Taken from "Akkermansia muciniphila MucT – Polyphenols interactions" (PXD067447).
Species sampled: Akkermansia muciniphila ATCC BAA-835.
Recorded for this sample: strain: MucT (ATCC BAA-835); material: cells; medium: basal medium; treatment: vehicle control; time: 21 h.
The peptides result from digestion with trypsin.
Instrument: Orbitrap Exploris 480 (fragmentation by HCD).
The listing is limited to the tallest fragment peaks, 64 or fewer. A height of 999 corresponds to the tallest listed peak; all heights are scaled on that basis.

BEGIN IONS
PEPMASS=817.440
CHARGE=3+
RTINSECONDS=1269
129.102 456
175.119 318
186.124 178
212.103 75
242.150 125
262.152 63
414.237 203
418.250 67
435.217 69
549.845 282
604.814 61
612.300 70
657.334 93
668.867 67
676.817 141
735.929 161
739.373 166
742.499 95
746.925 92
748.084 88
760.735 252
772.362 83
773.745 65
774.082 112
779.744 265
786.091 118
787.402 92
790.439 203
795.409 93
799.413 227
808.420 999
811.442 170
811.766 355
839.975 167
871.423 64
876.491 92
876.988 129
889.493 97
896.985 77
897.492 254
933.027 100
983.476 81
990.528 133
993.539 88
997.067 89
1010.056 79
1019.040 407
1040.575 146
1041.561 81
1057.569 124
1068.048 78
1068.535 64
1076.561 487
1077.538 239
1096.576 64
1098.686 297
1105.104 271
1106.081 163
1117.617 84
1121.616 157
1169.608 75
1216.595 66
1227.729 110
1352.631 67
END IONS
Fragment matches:
175.119: y1
742.499: y6
1098.686: y9
549.845: y9^2
1227.729: y10
746.925: y12^2
790.439: y13^2
839.975: y14^2
897.492: y15^2
990.528: y16^2
1019.040: y17^2
1076.561: y18^2
760.735: y19^3
779.744: y20^3
414.237: b4
657.334: b6
772.362: b7
871.423: b8
612.300: b11^2
1352.631: b12
676.817: b12^2
1068.048: y18-NH3^2
811.442: parent-H2O^3
811.766: parent-NH3^3
186.124: internal-GK
Proposed peptide: LGKDGWDVSHQEPMKNKVLLR (prob. 0.99)
Mods: none
Theoretical neutral mass: 2449.2900 Da
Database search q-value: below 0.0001
Protein match: Non-specific serine/threonine protein kinase (Amuc_1769, B2UMN1)
Taxon: Akkermansia muciniphila
Precursor neutral mass: 2449.298 Da
Order taken from the database: H10-Q11, P13-K15, N16-L20